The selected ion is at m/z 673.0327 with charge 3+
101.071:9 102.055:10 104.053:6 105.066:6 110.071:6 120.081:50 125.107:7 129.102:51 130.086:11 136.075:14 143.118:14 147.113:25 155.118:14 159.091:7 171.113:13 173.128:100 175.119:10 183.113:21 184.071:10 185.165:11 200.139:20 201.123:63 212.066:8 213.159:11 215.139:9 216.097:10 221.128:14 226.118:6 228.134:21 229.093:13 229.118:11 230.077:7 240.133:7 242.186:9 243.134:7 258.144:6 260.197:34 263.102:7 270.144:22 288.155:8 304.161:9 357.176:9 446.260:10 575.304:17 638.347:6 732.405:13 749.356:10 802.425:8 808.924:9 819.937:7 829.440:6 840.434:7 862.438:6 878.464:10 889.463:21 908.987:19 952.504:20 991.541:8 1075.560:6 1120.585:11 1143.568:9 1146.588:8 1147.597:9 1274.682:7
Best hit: LSSLDNLKASVSQVEADLK
Estimated probability: 0.99
Other contenders: none
Elemental formula: C86H149N23O32; Error: +1.2 ppm; Intensity explained: 63%; Protein's organism: Homo sapiens; Stretches of unproven order: D5-L7, S10-V11, Q13-V14, A16-D17
Explained peaks:
147.113 y1
260.197 y2
446.260 y4
575.304 y5
802.425 y7
889.463 y8
1075.560 y10
1146.588 y11
1274.682 y12
808.924 y15^2
908.987 y17^2
952.504 y18^2
201.123 b2
288.155 b3
129.102 y1-H2O
130.086 y1-NH3
242.186 y2-H2O
183.113 b2-H2O
270.144 b3-H2O
173.128 a2
200.139 int KA
216.097 int SQ
228.134 int NL
229.118 int LD
230.077 int DN
240.133 int ASV-H2O
258.144 int ASV
357.176 int QVE
101.071 Imm-Q
102.055 Imm-E
1147.597 y11 iso1

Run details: This one is from Homo sapiens. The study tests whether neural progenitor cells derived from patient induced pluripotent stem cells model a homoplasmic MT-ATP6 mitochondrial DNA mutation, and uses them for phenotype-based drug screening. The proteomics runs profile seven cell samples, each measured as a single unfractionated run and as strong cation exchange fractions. Experimental condition: method: strong cation exchange fractionation; extract: strong cation exchange peptide fraction; fraction: SCX fraction 5. The protein sample was treated with trypsin for digestion. Tandem mass spectra were obtained by HCD.